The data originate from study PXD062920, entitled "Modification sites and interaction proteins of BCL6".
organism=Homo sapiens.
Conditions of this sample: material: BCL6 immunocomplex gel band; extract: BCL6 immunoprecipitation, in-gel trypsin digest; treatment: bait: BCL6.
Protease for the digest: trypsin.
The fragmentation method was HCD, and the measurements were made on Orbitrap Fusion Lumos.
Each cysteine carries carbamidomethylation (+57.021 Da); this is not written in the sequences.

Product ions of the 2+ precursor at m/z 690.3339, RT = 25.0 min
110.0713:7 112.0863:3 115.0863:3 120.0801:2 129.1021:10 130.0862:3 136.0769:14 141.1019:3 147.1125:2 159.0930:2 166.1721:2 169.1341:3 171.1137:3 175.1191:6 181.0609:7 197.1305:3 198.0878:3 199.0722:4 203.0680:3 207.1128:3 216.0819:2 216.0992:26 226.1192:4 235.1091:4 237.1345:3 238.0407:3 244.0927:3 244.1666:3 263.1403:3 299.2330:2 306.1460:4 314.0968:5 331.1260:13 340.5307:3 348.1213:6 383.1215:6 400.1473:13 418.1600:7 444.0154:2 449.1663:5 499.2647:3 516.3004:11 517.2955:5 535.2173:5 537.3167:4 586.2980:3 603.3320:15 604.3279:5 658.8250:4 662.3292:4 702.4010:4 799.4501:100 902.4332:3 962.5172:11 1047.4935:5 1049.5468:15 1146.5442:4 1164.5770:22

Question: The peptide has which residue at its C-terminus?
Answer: F, phenylalanine.

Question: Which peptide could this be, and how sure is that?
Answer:
1) SQDSYPVSPRPF, probability 0.99

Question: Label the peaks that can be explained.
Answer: immonium R-NH3 at 112.0863, immonium F at 120.0801, immonium Y at 136.0769, int(PV-CO) at 169.1341, int(PV) at 197.1305, b2-H2O+ at 198.0878, b2-NH3+ at 199.0722, int(DS) at 203.0680, b2+ at 216.0992, int(QD) at 244.0927, y2+ at 263.1403, b3-NH3+ at 314.0968, b3+ at 331.1260, b4-H2O+ at 400.1473, b4+ at 418.1600, y4-NH3+ at 499.2647, y4+ at 516.3004, int(PVSPR) at 537.3167, y5-NH3+ at 586.2980, y5+ at 603.3320, y6+ at 702.4010, y7+ at 799.4501, y8+ at 962.5172, y9+ at 1049.5468, y10+ at 1164.5770